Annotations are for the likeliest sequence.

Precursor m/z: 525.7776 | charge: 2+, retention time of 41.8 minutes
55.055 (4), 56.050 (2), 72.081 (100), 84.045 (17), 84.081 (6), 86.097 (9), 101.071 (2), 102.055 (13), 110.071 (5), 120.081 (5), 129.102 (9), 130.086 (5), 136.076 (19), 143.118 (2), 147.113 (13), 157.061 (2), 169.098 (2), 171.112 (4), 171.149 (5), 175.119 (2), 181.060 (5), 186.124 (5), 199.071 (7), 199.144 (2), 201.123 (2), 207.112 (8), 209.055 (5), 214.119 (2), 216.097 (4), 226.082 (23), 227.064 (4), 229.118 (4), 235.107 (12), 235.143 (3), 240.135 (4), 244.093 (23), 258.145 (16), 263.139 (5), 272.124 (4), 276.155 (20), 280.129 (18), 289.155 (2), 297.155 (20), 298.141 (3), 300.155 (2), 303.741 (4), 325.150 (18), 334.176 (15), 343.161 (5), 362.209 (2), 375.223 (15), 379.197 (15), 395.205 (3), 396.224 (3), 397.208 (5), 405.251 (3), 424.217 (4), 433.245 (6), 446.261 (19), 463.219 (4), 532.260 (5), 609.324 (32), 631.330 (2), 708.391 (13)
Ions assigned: 147.113 (y1); 276.155 (y2); 375.223 (y3); 446.261 (y4); 609.324 (y5); 708.391 (y6); 244.093 (b2); 343.161 (b3); 129.102 (y1-18); 130.086 (y1-17); 258.145 (y2-18); 226.082 (b2-18); 227.064 (b2-17); 325.150 (b3-18); 424.217 (b4-18); 102.055 (a1); 216.097 (a2); 143.118 (internal AV-28); 171.112 (internal AV); 171.149 (internal VV-28); 186.124 (internal NV-28); 199.144 (internal VV); 201.123 (internal VE-28); 207.112 (internal YA-28); 214.119 (internal NV); 229.118 (internal VE); 235.107 (internal YA); 235.143 (internal VY-28); 263.139 (internal VY); 300.155 (internal AVE); 334.176 (internal VYA); 362.209 (internal VVY); 433.245 (internal VVYA); 463.219 (internal YAVE); 72.081 (imm(V)); 84.045 (imm(E-18)); 84.081 (imm(K-17)); 136.076 (imm(Y))
Peptide candidates:
1. ENVVYAVEK - 99%
Elemental formula: C47H75N11O16 | Calculated monoisotopic mass: 1049.5393 Da | Precursor error: +1.3 ppm | Share of listed intensity explained: 77% | Backbone bonds with an ion: 7 of 8 | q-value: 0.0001 | Residues whose order the peaks leave open: E1-N2

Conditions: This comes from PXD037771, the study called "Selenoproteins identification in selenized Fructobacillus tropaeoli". Derived from Fructobacillus tropaeoli. Conditions of this sample: strain: CRL 2034; material: cell-free extract; medium: MRSf; time: 24 h growth; extract: size-exclusion chromatography selenium peak fraction, trypsin digest. Proteins were cut into peptides with trypsin. MS2 spectra: HCD, acquired on Q Exactive HF.